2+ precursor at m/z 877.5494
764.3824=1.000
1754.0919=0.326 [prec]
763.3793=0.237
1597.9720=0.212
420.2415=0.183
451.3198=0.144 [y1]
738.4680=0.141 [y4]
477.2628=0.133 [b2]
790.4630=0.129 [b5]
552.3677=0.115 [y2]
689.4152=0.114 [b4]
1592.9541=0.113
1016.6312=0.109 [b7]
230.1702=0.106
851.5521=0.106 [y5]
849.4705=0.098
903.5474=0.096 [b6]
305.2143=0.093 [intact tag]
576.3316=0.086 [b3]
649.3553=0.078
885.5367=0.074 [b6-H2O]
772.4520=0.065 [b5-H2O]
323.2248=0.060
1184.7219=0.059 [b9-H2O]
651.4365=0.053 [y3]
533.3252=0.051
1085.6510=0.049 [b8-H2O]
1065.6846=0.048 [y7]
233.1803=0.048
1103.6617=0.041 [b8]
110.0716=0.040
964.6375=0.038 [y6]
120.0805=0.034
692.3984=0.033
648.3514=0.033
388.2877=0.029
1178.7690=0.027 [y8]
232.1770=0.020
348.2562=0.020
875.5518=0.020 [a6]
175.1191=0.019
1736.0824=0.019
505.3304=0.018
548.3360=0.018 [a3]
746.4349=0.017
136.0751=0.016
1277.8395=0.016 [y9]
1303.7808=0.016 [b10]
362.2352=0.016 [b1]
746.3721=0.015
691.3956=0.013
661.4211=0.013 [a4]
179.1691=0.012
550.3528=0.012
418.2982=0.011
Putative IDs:
1) (tmtpro)-GDVLTIISVTK(tmtpro) (confidence 99%)
Chemical formula: C67[13C]14H142N14[15N]4O23
Monoisotopic mass: 1753.0846 Da
Intensity explained: 46%
From protein: Tyrosine-protein kinase (CSK, A0A9F2R4Q9)
Species: Python bivittatus
Order not shown by the fragments: none

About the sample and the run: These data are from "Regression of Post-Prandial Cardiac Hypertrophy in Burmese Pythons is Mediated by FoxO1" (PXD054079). The sample was sourced from Python bivittatus. Proteins were proteolysed with trypsin. The mass spectrometer used for acquisition was Q Exactive HF-X. Peaks come from MaxQuant's processed lists, in which most multiply charged fragments are given as 1+.